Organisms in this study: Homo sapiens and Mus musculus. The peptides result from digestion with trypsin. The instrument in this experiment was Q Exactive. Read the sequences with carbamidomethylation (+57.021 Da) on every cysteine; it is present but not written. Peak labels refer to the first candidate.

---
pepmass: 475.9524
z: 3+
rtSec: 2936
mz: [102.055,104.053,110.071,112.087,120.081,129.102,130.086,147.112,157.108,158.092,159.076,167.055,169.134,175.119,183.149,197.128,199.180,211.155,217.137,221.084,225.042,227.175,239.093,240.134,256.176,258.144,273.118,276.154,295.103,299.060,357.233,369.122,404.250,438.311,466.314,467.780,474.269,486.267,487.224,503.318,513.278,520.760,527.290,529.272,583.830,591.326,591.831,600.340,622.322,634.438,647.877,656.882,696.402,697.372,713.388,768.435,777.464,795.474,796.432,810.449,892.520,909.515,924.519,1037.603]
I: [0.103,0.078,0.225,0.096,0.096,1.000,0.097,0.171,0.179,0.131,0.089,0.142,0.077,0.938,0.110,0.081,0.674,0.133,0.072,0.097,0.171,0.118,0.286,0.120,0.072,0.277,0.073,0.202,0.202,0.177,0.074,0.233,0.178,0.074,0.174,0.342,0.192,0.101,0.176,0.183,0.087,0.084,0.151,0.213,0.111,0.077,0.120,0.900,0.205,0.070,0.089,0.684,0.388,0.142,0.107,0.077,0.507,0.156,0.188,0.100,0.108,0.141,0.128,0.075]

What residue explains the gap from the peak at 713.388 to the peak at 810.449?
The residue matching the gap of 97.061 is proline (P), residue mass 97.053.

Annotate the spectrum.
102.055 imm E, 112.087 imm R-NH3, 129.102 y(1)-H2O, 130.086 y(1)-NH3, 147.112 y(1), 199.180 a(2), 227.175 b(2), 258.144 y(2)-H2O, 276.154 y(2), 357.233 y(6)++, 404.250 y(3), 487.224 internal NTRD, 503.318 y(4), 591.831 y(10)-NH3++, 600.340 y(10)++, 647.877 y(11)-H2O++, 656.882 y(11)++, 713.388 b(6), 810.449 b(7)

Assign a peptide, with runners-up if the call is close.
ILNTRDPIVKEK
Probability: 99%
Another precursor seems to contribute: RVPIPVDR (2+, m/z 476.29): 175.119 y(1), 256.176 b(2), 466.314 b(4), 486.267 y(4), 696.402 y(6), 777.464 b(7), 795.474 y(7)